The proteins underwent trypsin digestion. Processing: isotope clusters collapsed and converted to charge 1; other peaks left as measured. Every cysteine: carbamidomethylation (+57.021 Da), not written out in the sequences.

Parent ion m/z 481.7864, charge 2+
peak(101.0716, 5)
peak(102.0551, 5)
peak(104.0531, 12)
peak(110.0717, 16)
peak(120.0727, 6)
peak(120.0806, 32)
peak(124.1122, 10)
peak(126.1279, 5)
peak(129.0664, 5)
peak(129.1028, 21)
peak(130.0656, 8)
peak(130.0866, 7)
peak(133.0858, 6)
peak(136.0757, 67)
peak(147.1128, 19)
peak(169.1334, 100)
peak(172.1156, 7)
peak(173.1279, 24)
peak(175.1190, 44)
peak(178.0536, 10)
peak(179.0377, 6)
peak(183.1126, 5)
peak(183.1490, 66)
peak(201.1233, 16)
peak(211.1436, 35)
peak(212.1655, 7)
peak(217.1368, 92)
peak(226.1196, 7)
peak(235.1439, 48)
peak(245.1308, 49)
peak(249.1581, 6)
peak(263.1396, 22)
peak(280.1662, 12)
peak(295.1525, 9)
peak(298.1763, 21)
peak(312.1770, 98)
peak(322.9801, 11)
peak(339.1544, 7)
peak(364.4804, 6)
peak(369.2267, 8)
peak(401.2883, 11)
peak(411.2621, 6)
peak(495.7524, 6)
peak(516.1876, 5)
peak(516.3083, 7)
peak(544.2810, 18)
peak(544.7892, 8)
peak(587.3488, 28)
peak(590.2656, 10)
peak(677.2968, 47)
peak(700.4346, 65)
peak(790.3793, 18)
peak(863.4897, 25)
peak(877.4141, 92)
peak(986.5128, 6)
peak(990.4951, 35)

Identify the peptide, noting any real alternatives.
VYLADLLR
Match confidence: 0.99

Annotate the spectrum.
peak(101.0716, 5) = none
peak(102.0551, 5) = none
peak(104.0531, 12) = none
peak(110.0717, 16) = none
peak(120.0727, 6) = none
peak(120.0806, 32) = none
peak(124.1122, 10) = none
peak(126.1279, 5) = none
peak(129.0664, 5) = none
peak(129.1028, 21) = none
peak(130.0656, 8) = none
peak(130.0866, 7) = none
peak(133.0858, 6) = none
peak(136.0757, 67) = imm. Y
peak(147.1128, 19) = none
peak(169.1334, 100) = none
peak(172.1156, 7) = none
peak(173.1279, 24) = none
peak(175.1190, 44) = y1
peak(178.0536, 10) = none
peak(179.0377, 6) = none
peak(183.1126, 5) = none
peak(183.1490, 66) = none
peak(201.1233, 16) = none
peak(211.1436, 35) = none
peak(212.1655, 7) = none
peak(217.1368, 92) = none
peak(226.1196, 7) = none
peak(235.1439, 48) = a2
peak(245.1308, 49) = b2-H2O
peak(249.1581, 6) = none
peak(263.1396, 22) = b2
peak(280.1662, 12) = none
peak(295.1525, 9) = none
peak(298.1763, 21) = none
peak(312.1770, 98) = none
peak(322.9801, 11) = none
peak(339.1544, 7) = none
peak(364.4804, 6) = none
peak(369.2267, 8) = none
peak(401.2883, 11) = y3
peak(411.2621, 6) = none
peak(495.7524, 6) = none
peak(516.1876, 5) = none
peak(516.3083, 7) = y4
peak(544.2810, 18) = b5-H2O
peak(544.7892, 8) = none
peak(587.3488, 28) = y5
peak(590.2656, 10) = none
peak(677.2968, 47) = none
peak(700.4346, 65) = y6
peak(790.3793, 18) = none
peak(863.4897, 25) = y7
peak(877.4141, 92) = none
peak(986.5128, 6) = none
peak(990.4951, 35) = none

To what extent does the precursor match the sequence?
Calculated m/z 481.7871 implies an error of -1.5 ppm.

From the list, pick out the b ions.
b2.

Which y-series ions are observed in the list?
y1, y3, y4, y5, y6 and y7.

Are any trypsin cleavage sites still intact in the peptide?
No, none.